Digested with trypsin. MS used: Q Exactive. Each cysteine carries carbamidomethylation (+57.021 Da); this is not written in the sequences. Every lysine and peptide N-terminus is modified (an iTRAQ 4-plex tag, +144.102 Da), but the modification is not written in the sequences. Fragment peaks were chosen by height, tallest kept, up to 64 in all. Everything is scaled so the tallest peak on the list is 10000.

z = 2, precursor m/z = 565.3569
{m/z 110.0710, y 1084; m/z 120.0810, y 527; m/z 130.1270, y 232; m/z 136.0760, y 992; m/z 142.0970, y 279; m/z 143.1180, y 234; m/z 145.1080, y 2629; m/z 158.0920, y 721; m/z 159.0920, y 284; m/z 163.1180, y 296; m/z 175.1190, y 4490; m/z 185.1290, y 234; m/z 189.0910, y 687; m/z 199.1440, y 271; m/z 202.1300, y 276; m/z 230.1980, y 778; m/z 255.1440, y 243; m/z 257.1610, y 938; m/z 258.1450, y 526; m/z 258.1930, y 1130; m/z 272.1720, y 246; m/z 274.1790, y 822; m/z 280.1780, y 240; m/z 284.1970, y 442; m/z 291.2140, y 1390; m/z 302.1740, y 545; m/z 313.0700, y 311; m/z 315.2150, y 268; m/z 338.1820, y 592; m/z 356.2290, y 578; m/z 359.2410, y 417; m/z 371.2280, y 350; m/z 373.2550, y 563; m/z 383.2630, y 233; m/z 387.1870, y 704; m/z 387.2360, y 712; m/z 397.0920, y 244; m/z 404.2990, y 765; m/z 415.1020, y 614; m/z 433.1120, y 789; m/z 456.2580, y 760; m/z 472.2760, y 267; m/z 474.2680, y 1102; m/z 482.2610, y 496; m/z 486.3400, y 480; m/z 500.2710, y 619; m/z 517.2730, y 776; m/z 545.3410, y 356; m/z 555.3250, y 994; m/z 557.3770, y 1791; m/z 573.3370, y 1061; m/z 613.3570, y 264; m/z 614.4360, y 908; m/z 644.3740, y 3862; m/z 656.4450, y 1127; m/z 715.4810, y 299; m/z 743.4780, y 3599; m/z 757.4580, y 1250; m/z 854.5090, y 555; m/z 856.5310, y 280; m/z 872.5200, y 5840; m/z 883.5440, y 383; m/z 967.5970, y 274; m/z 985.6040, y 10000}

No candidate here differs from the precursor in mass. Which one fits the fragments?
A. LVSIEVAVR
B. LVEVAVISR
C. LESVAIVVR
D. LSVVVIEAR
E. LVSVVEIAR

(C)

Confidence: 0.99
Fragment ions:
145.1080 → cleaved tag
158.0920 → y1-NH3
175.1190 → y1
185.1290 → int AI
199.1440 → int VV
230.1980 → a1
257.1610 → y2-NH3
258.1450 → int SVA
258.1930 → b1
284.1970 → int VAI
356.2290 → y3-NH3
359.2410 → a2
371.2280 → int SVAI
373.2550 → y3
383.2630 → int VAIV
387.1870 → int ESVA
387.2360 → b2
456.2580 → b3-H2O
474.2680 → b3
486.3400 → y4
545.3410 → a4
555.3250 → b4-H2O
557.3770 → y5
573.3370 → b4
644.3740 → b5
656.4450 → y6
743.4780 → y7
757.4580 → b6
854.5090 → y8-H2O
856.5310 → b7
872.5200 → y8